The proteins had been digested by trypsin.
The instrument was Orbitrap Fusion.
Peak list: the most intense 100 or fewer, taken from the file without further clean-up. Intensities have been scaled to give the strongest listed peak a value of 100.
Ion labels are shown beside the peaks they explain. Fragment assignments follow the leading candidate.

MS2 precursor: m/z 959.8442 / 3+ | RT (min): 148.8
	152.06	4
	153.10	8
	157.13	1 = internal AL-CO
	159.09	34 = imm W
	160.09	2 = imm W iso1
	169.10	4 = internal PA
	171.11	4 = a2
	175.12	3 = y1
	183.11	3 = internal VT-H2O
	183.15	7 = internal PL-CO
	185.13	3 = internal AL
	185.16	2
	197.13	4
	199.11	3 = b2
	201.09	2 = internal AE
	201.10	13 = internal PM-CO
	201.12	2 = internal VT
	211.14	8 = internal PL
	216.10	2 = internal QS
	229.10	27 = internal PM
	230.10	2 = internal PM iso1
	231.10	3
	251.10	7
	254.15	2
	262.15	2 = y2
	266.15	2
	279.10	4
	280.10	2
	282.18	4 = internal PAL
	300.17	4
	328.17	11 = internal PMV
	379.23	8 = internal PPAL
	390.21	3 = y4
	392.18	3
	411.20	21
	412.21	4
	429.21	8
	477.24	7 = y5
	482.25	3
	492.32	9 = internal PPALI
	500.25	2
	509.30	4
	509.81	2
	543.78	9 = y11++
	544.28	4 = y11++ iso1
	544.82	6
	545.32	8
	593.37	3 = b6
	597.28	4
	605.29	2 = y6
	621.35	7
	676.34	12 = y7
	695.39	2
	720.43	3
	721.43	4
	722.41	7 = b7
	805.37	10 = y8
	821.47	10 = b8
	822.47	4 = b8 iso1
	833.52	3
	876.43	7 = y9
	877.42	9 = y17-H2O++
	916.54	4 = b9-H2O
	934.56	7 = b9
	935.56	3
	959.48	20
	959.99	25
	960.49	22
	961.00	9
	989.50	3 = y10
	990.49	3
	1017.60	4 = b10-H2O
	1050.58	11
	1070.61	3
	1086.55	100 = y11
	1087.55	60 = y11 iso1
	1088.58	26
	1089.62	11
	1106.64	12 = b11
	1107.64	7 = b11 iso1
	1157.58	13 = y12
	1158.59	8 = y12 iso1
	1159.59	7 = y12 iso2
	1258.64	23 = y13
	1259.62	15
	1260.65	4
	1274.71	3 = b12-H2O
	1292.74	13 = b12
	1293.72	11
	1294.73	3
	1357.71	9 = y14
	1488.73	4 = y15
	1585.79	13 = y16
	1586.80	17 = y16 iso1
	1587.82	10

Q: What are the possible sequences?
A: TPPALIEVLTAWPMVTAPLAEAQSGASR
Reliability: 99%
Other contenders: none

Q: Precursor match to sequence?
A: The calculated value is m/z 959.8441, and the resulting error is +0.1 ppm.